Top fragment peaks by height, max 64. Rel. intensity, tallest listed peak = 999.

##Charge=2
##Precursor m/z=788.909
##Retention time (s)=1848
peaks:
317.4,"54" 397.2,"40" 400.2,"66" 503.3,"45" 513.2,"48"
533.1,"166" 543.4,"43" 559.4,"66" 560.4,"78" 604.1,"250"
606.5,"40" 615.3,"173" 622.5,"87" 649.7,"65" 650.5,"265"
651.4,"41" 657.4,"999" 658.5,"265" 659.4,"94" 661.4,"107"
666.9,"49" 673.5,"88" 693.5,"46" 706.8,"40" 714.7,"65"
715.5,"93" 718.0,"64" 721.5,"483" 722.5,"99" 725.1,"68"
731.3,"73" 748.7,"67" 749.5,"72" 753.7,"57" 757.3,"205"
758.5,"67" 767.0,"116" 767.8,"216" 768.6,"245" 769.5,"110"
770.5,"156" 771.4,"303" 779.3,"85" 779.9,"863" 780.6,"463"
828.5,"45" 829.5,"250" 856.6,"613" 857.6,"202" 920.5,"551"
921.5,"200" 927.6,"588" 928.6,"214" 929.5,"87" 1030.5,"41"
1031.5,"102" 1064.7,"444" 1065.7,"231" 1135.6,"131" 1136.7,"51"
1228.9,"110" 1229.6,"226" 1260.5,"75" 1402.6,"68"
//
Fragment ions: 317.4 [y3 +AAR]; 503.3 [y4 +W]; 560.4 [y5 +G]; 657.4 [y6 +P]; 856.6 [y8 +AQ]; 927.6 [y9 +A]; 1064.7 [y10 +H]; 533.1 [y10(2+)]; 1135.6 [y11 +A]; 604.1 [y12(2+) +A]; 661.4 [y13(2+) +D]; 718.0 [y14(2+) +I]; 753.7 [y15(2+) +A]; 650.5 [b7]; 721.5 [b8 +A]; 920.5 [b10 +AQ]; 543.4 [y5-NH3]; 693.5 [a8]; 779.9 [precursor-H2O(2+)]; 651.4 [b7+i]; 658.5 [y6+i]; 722.5 [b8+i]; 857.6 [y8+i]; 921.5 [b10+i]; 928.6 [y9+i]; 1065.7 [y10+i]; 1136.7 [y11+i]
Match: AAIDAAHAAQPGWAAR (99%)
Mods: none
Theoretical neutral mass: 1575.7906 Da
Intensity explained: 63%
Bonds covered: 12 of 15
Protein: Succinate-semialdehyde dehydrogenase [NAD(P)+] (gabD2, Q1MN63)
Protein positions: 61-76
Measured neutral mass: 1575.803 Da
Order not fixed by the main ion series: A9-Q10, A14-R16

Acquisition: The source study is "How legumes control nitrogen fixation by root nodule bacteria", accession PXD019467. Sample from Rhizobium johnstonii 3841. Sample details: strain: 3841; material: bacterial cells (nodule bacteroids mixed with free-living cells); mix: unlabelled pea nodule bacteroids vs 15N-labelled free-living cells (AMS with succinate). The protease used was trypsin. Spectra were acquired by CID fragmentation; the instrument was LTQ Orbitrap. Fragment masses are of low resolution, good to about 0.5 m/z.